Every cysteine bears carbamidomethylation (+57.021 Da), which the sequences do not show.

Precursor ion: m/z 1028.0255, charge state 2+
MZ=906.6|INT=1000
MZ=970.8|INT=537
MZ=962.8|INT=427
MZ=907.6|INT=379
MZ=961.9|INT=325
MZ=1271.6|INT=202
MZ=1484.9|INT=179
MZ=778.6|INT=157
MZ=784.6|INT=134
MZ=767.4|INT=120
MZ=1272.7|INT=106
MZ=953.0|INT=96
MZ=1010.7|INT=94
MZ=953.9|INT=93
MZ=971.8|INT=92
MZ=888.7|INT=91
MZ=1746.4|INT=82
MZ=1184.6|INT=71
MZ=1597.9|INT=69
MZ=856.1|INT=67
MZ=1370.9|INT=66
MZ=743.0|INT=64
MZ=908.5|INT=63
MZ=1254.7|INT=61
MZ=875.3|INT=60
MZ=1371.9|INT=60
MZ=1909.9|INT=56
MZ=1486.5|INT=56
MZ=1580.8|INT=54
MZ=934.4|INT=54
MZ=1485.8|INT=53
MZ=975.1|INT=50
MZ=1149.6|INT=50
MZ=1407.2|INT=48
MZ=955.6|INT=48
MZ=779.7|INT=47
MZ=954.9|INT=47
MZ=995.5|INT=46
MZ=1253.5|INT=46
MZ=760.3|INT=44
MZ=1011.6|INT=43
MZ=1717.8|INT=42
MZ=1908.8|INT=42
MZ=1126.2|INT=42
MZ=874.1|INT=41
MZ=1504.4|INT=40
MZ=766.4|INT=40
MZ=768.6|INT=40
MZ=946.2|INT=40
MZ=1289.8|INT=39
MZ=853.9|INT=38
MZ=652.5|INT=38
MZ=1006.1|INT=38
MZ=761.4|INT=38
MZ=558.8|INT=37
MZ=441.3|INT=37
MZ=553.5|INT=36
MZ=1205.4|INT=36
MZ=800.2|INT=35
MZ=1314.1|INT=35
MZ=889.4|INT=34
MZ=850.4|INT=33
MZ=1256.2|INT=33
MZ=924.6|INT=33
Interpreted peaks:
906.6,y_7
1184.6,y_9 +YD
1271.6,y_10 +S
1370.9,y_11 +V
1484.9,y_12 +N
743.0,y_12^2
1597.9,y_13 +L
856.1,y_14^2 +L
970.8,y_16^2 +QT
784.6,b_7
1149.6,b_10 +SYD
1908.8,b_16
888.7,y_7-H2O
889.4,y_7-NH3
1254.7,y_10-NH3
1580.8,y_13-NH3
961.9,y_16-H2O^2
441.3,b_4-NH3
553.5,b_5-H2O
766.4,b_7-H2O
767.4,b_7-NH3
1717.8,a_15
768.6,b_7-NH3 isotope
907.6,y_7 isotope
1272.7,y_10 isotope
1371.9,y_11 isotope
1909.9,b_16 isotope
Top hit: DQTLLNVSYDPTRELYK
P(correct): 0.99
Modified residues: none | Chemical formula: C91H143N23O31 | Monoisotopic mass: 2054.0320 Da | Intensity explained: 63% | Cleavages seen: 9 of 16 | Neutral mass: 2054.036 Da | Order not fixed by the main ion series: Q2-T3, Y9-D10, P11-Y16

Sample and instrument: Proteolysis was carried out with trypsin. Acquired on LTQ Orbitrap with CID. MS2 resolution: low (0.5 m/z tolerance).